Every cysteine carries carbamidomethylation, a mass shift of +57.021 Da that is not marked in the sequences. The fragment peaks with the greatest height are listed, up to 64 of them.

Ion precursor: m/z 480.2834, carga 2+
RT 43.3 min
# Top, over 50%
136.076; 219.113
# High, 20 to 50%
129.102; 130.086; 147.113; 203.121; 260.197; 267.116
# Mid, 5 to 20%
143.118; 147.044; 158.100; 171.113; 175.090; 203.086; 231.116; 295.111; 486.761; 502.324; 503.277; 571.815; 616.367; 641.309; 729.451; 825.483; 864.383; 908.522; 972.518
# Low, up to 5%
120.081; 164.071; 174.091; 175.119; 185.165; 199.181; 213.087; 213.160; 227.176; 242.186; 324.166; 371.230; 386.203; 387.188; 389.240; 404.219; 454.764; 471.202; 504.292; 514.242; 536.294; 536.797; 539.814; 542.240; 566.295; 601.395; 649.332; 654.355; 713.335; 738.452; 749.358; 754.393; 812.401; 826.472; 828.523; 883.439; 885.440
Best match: MVILVQEK, probability 99%
Chemical formula: C43H78N10O12S
Calculated monoisotopic mass: 958.5521 Da
Precursor error: +0.1 ppm
Intensity explained: 26%
Bonds covered: 4 of 7
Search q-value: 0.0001
Taxon: Dicentrarchus labrax
Observed mass: 958.552 Da
Residues whose order the peaks leave open: L4-E7
Interpreted peaks:
y1-18 129.102
y1-17 130.086
y1 147.113
a2 203.121
b2 231.116
y3-18 386.203
y3-17 387.188
y5 616.367
y6 729.451
y7 828.523
Probably co-isolated: YMAVM(ox)SHVIELK, charge 3, m/z 479.58; its peaks: y2 260.197, b2 295.111, y3 389.240, y4 502.324, y5 601.395, y6 738.452, y7 825.483, y8 972.518

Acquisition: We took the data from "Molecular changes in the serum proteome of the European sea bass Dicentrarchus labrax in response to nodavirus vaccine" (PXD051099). The specimen is from Dicentrarchus labrax. Protease: trypsin. Mass spectrometer used: Orbitrap Exploris 480.